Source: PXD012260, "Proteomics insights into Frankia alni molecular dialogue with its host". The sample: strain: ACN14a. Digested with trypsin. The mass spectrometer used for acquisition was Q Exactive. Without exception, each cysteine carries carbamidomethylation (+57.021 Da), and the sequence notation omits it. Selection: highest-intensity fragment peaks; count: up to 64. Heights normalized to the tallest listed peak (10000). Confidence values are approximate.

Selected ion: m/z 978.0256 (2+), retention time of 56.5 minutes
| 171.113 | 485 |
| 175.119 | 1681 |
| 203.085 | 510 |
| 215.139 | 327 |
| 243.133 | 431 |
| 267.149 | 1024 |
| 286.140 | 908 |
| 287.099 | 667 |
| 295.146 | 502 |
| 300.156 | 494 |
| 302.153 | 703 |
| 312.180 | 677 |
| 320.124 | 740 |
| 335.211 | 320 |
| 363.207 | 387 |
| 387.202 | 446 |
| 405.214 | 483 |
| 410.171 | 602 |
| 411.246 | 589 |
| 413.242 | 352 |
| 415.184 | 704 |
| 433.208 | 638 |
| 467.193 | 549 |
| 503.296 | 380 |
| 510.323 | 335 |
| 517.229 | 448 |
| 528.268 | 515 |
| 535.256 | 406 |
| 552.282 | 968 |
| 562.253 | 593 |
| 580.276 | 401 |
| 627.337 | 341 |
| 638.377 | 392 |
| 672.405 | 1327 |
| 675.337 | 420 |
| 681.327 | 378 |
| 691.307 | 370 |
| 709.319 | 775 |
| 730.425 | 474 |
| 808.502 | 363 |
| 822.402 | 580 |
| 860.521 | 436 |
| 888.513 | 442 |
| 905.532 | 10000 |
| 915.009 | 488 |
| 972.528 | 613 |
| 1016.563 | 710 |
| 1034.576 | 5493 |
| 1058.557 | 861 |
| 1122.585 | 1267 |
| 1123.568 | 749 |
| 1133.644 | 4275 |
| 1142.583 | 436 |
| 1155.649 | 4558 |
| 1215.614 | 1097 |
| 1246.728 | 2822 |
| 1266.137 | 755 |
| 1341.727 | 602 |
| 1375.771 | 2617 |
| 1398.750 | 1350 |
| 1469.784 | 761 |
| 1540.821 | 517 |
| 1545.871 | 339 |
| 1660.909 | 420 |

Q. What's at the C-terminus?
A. Arginine, i.e. R.

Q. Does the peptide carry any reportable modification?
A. No, nothing to report.

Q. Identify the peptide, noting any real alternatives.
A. {"FFDGLELVEPGLQVVHR": 0.99}

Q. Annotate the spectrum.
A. 175.119 y1 +R; 312.180 y2 +H; 411.246 y3 +V; 638.377 y5 +QV; 905.532 y8 +PGL; 1034.576 y9 +E; 1133.644 y10 +V; 1246.728 y11 +L; 1375.771 y12 +E; 1545.871 y14 +GL; 1660.909 y15 +D; 295.146 b2 +FF; 410.171 b3 +D; 467.193 b4 +G; 580.276 b5 +L; 709.319 b6 +E; 822.402 b7 +L; 888.513 y8-NH3; 1016.563 y9-H2O; 691.307 b6-H2O; 267.149 a2; 552.282 a5; 681.327 a6; 171.113 internal GL; 215.139 internal LE-CO; 243.133 internal LE; 286.140 internal DGL; 300.156 internal GLE; 320.124 internal FDG; 413.242 internal GLEL; 415.184 internal DGLE; 433.208 internal FDGL